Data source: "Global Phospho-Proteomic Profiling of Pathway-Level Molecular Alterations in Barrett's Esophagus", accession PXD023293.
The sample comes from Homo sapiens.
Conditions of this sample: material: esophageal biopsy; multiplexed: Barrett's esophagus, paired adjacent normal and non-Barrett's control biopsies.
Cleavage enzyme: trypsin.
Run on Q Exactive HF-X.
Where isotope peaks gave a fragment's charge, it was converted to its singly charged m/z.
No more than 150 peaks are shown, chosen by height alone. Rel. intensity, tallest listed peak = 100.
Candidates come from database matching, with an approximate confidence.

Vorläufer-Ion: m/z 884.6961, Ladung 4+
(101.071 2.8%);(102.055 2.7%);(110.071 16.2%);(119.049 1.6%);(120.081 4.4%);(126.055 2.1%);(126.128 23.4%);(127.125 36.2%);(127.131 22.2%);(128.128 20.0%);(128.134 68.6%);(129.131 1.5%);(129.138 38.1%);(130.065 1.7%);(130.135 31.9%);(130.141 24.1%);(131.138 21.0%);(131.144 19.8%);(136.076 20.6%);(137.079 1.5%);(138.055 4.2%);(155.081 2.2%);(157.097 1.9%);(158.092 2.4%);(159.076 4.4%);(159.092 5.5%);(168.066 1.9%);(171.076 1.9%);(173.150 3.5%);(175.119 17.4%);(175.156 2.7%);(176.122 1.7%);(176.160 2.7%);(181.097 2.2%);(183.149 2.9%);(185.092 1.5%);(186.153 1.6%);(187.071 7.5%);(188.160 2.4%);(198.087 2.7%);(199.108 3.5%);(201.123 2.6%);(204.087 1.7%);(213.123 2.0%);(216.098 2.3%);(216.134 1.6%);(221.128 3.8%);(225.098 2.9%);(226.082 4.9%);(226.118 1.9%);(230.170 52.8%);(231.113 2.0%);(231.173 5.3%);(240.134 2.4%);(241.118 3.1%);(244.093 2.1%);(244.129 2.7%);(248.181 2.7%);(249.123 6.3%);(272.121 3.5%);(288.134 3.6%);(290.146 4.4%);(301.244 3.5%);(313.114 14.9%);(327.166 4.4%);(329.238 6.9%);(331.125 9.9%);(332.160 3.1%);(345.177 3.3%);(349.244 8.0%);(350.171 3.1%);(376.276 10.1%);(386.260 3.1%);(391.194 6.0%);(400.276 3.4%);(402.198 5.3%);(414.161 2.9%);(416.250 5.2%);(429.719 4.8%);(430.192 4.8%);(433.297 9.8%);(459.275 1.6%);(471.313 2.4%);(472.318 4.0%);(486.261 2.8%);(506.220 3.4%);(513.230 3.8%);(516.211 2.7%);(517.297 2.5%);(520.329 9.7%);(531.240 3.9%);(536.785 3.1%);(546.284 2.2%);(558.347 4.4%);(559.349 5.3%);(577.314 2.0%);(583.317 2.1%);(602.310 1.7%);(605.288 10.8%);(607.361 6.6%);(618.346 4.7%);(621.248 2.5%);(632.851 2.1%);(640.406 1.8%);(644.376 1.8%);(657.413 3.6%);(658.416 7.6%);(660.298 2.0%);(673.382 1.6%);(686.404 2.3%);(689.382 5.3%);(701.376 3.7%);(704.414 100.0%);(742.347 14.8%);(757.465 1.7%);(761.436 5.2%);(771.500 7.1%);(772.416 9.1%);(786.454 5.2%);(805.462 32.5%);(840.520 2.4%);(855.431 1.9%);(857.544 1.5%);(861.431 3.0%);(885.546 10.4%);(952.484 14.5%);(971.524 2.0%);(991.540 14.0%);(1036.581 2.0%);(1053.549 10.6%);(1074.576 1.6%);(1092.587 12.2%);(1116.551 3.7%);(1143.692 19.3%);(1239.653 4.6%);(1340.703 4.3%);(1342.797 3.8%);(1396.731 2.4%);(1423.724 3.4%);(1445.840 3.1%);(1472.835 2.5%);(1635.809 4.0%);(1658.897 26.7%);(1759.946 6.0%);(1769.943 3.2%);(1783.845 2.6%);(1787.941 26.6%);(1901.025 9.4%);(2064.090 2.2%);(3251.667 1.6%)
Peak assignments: 101.071 is imm(Q) | 102.055 is imm(E) | 110.071 is imm(H) | 126.128 is tag reporter | 127.125 is tag reporter | 127.131 is tag reporter | 128.128 is tag reporter | 128.134 is tag reporter | 129.131 is tag reporter | 129.138 is tag reporter | 130.135 is tag reporter | 130.141 is tag reporter | 131.138 is tag reporter | 131.144 is tag reporter | 136.076 is imm(Y) | 137.079 is imm(Y) M+1 | 158.092 is y1-NH3 | 159.092 is imm(W) | 175.119 is y1 | 176.122 is y1 M+1 | 230.170 is intact tag | 231.173 is intact tag M+1 | 290.146 is y2 | 416.250 is b1 | 516.211 is internal PTMAD | 517.297 is b2 | 605.288 is y5 | 618.346 is b3 | 689.382 is b4 | 742.347 is y6 | 855.431 is y7 | 952.484 is y8 | 1143.692 is b6 | 1472.835 is b9 | 1658.897 is b11 | 1759.946 is a12 | 1769.943 is b12-H2O | 1787.941 is b12 | 1901.025 is b13 | 2064.090 is b14
Call: [TMT6plex]-WTTAPK[TMT6plex]PTMADELYNQDYPIHSVEDR [99%]
Elemental formula: C152[13C]8H241N37[15N]2O49S | Calculated monoisotopic mass: 3534.7495 Da | Share of listed intensity explained: 52% | Bonds covered: 16 of 25 | Order not fixed by the main ion series: P5-K6, P7-M9, A10-D11, N15-Y18, S22-E24